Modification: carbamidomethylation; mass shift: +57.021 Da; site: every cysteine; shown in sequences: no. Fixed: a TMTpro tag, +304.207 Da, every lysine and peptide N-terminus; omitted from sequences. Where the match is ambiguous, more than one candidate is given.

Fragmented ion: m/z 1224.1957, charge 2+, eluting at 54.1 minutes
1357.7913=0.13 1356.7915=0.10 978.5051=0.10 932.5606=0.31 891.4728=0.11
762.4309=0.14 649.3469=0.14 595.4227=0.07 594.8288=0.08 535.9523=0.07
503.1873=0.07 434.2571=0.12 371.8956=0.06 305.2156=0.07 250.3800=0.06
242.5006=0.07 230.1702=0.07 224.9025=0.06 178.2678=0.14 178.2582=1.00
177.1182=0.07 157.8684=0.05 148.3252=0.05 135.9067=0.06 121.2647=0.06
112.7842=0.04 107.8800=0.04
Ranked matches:
#1 ETNLESLPLVDTHSKR (confidence 0.90)
Elemental formula: C94[13C]14H181N25[15N]4O34
Monoisotopic mass: 2446.3677 Da
Bond coverage: 7 of 15
Residues whose order the peaks leave open: T2-N3, P8-D11, T12-R16
Labelled peaks:
932.5606 → y5
762.4309 → b4
649.3469 → b3
1357.7913 → y9 isotope
434.2571 → b1
891.4728 → b5
978.5051 → b6
1356.7915 → y9
305.2156 → cleaved tag

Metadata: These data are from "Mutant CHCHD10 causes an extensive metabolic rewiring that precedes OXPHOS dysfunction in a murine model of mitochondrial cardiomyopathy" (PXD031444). The biological source of the sample is Mus musculus. Sample details: material: heart. The protease here was trypsin. Tandem mass spectra were obtained on Orbitrap Fusion Lumos by means of HCD fragmentation.